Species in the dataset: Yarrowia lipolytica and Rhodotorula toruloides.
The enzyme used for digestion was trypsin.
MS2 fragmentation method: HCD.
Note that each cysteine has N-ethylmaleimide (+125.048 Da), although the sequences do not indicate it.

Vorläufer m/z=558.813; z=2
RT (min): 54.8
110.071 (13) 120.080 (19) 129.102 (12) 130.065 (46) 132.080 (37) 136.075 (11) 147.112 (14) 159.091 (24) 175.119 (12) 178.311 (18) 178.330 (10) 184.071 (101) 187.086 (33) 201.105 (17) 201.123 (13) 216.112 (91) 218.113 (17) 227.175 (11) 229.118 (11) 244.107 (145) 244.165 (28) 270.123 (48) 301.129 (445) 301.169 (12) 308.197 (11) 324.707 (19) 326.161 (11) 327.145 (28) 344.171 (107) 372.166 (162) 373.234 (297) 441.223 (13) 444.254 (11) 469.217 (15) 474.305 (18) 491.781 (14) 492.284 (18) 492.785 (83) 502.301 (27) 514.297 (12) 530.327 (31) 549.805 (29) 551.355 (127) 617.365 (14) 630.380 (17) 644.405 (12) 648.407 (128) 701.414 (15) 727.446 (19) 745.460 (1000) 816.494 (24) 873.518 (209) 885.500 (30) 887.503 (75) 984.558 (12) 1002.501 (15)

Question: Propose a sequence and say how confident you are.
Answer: GWGAPPPPLPK, probability 0.99

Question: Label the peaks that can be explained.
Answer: 129.10 = y(1)-H2O | 147.11 = y(1) | 159.09 = W immonium | 216.11 = a(2) | 244.11 = b(2) | 244.17 = y(2) | 301.13 = b(3) | 308.20 = int(PPL) | 324.71 = y(6)++ | 344.17 = a(4) | 372.17 = b(4) | 373.23 = y(7)++ | 441.22 = a(5) | 469.22 = b(5) | 502.30 = int(PPPPL) | 549.81 = prec-H2O++ | 551.36 = y(5) | 648.41 = y(6) | 745.46 = y(7) | 816.49 = y(8) | 873.52 = y(9)

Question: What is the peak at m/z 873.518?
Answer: The peak at m/z 873.518 belongs to y(9), i.e. the last 9 residues (GAPPPPLPK), charge 1+.

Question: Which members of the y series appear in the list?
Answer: y1, y2, y5, y6, y7, y8 and y9.

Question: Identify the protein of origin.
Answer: FGENESH: predicted gene_6.509 protein (FGENESH: predicted gene_6.509, A0A0K3CKI8, Rhodotorula toruloides), residues 978 to 988 (other genes whose proteins hold it: 1).

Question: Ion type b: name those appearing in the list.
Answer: b2, b3, b4 and b5.